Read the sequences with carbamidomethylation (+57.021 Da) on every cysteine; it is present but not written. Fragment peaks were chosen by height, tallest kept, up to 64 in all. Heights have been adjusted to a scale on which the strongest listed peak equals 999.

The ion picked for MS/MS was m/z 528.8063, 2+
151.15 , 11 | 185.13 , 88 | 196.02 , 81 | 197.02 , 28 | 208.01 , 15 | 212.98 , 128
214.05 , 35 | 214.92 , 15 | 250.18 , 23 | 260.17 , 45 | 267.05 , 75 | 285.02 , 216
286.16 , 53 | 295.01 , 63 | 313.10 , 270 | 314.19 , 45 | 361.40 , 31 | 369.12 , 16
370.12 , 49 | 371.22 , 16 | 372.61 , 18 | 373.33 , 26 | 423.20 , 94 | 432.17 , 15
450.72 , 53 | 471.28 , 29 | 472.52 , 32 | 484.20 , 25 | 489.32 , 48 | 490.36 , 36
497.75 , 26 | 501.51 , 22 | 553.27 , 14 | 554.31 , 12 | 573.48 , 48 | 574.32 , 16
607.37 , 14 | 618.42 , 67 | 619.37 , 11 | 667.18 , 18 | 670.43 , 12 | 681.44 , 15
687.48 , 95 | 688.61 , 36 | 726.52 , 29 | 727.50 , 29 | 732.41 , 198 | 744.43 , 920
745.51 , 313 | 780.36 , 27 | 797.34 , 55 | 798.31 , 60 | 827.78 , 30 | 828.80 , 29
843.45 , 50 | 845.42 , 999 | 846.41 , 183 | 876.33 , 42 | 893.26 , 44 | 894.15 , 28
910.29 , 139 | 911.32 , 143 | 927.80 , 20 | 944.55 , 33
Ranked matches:
#1 (+42.01)-NGVGNSILIK	80%
Neutral mass: 1055.598 Da
Identified fragments: 260.17 [y2], 373.33 [y3], 573.48 [y5], 687.48 [y6], 744.43 [y7], 843.45 [y8], 450.72 [y9 2+], 214.05 [b2], 313.10 [b3], 370.12 [b4], 484.20 [b5], 797.34 [b8], 196.02 [b2-H2O], 295.01 [b3-H2O], 780.36 [b8-NH3], 285.02 [a3], 371.22 [b4 isotope], 574.32 [y5 isotope], 688.61 [y6 isotope], 745.51 [y7 isotope]

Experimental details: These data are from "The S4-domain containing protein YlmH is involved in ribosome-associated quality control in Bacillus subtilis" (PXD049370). The analysed material came from Bacillus subtilis subsp. subtilis str. 168. The sample: strain: 168; material: cells; medium: LB; extract: anti-FLAG affinity pull-down, in-gel tryptic digest. Proteolysis: trypsin. MS used: Q Exactive Plus. The fragment scans are low resolution (about ±0.5 m/z).